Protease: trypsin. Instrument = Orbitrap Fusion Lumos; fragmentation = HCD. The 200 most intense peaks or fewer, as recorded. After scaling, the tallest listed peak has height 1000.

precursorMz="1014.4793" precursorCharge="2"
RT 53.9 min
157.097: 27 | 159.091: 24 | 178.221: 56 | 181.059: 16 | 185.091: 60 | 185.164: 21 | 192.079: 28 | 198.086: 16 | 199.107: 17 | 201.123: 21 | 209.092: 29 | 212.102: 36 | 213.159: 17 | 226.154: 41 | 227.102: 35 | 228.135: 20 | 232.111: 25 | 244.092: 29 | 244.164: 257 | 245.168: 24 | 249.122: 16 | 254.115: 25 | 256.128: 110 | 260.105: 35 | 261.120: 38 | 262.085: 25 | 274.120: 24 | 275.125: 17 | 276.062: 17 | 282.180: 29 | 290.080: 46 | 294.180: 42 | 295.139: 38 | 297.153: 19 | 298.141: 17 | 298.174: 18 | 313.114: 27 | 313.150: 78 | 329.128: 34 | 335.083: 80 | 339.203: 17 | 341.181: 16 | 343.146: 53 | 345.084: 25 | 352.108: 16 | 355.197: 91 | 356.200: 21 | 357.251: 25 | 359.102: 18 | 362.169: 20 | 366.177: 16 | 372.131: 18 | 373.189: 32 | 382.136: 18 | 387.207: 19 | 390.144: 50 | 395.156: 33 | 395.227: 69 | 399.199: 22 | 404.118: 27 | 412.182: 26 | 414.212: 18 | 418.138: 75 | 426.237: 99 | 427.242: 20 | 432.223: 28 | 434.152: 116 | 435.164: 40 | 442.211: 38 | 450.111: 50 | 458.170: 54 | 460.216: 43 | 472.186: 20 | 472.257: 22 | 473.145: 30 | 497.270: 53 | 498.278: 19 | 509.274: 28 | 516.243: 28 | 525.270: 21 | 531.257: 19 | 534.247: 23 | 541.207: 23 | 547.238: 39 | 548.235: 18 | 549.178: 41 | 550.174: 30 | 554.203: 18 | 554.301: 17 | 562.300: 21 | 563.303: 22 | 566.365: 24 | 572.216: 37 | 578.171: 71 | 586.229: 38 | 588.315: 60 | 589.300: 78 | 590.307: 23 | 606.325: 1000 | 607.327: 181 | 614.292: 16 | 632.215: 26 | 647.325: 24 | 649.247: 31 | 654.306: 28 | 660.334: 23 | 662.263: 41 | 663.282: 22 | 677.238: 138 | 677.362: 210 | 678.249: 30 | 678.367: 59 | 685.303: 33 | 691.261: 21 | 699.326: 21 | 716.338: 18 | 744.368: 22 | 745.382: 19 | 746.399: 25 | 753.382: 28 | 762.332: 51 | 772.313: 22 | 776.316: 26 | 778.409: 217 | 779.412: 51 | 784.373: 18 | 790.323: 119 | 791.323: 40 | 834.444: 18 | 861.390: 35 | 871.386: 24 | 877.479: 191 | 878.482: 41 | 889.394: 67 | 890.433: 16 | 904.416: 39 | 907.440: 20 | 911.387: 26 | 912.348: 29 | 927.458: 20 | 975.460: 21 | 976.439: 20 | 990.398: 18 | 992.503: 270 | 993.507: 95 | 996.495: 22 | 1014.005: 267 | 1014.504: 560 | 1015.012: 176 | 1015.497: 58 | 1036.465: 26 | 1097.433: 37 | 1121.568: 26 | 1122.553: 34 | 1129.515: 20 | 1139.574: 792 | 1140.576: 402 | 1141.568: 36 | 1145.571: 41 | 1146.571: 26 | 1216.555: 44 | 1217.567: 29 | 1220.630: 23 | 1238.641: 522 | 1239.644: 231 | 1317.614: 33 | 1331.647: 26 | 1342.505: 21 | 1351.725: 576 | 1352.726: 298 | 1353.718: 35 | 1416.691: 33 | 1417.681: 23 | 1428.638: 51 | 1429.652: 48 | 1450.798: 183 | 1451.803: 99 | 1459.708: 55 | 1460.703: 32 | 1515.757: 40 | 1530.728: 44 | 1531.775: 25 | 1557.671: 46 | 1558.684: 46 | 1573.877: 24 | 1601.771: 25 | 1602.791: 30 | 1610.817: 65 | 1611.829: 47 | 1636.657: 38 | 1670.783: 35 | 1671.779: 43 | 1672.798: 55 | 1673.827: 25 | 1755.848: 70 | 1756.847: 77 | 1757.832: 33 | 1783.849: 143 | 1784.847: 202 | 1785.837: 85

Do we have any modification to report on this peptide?
Yes. Modification(s): propionamide on C4 and carbamidomethylation on C5.

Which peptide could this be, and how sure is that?
* GADC[+71.0371]C[+57.0215]VLVFDVTAPNTFK 90%

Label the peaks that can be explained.
606.325 = y5+ | 1139.574 = y10+ | 1351.725 = y12+ | 1238.641 = y11+ | 1140.576 = y10+ isotope | 1352.726 = y12+ isotope | 992.503 = y9+ | 1239.644 = y11+ isotope | 778.409 = y7+ | 677.362 = y6+ | 877.479 = y8+ | 1450.798 = y13+ | 607.327 = y5+ isotope | 677.238 = b6+ | 790.323 = b7+ | 434.152 = internal C[+71.0371]C[+57.0215]V | 1451.803 = y13+ isotope | 993.507 = y9+ isotope | 335.083 = internal C[+71.0371]C[+57.0215] | 313.150 = internal PNT | 589.300 = y5-NH3+ | 418.138 = b4+ | 578.171 = b5+ | 395.227 = y3+ | 889.394 = b8+ | 1610.817 = y14+ | 588.315 = y5-H2O+ | 678.367 = y6+ isotope | 762.332 = a7+ | 779.412 = y7+ isotope | 390.144 = a4+ | 450.111 = internal DC[+71.0371]C[+57.0215] | 1611.829 = y14+ isotope | 290.080 = internal DC[+71.0371] | 460.216 = internal PNTF | 294.180 = y2+ | 549.178 = internal DC[+71.0371]C[+57.0215]V | 878.482 = y8+ isotope | 791.323 = b7+ isotope | 547.238 = internal C[+71.0371]C[+57.0215]VL | 295.139 = internal PNT-H2O | 212.102 = internal PN | 861.390 = a8+ | 260.105 = internal C[+57.0215]V | 1353.718 = y12+ 2nd isotope | 1122.553 = y10-NH3+ | 373.189 = internal C[+57.0215]VL | 649.247 = a6+ | 550.174 = a5+ | 244.092 = b3+ | 509.274 = y4+ | 1036.465 = b9+ | 1121.568 = y10-H2O+ | 262.085 = internal DC[+71.0371]-CO | 232.111 = internal C[+57.0215]V-CO | 871.386 = b8-H2O+ | 590.307 = y5-NH3+ isotope | 1220.630 = y11-H2O+ | 660.334 = y6-NH3+ | 772.313 = b7-H2O+ | 472.257 = internal C[+57.0215]VLV | 201.123 = internal VT | 185.164 = internal VL-CO | 362.169 = internal VFD | 213.159 = internal VL | 249.122 = internal TF

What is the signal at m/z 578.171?
It is b5+ at m/z 578.171: the first 5 residues (GADCC), charge 1+.

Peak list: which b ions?
b3, b4, b5, b6, b7, b8 and b9.

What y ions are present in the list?
y2, y3, y4, y5, y6, y7, y8, y9, y10, y11, y12, y13 and y14.

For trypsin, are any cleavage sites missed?
Count: 0.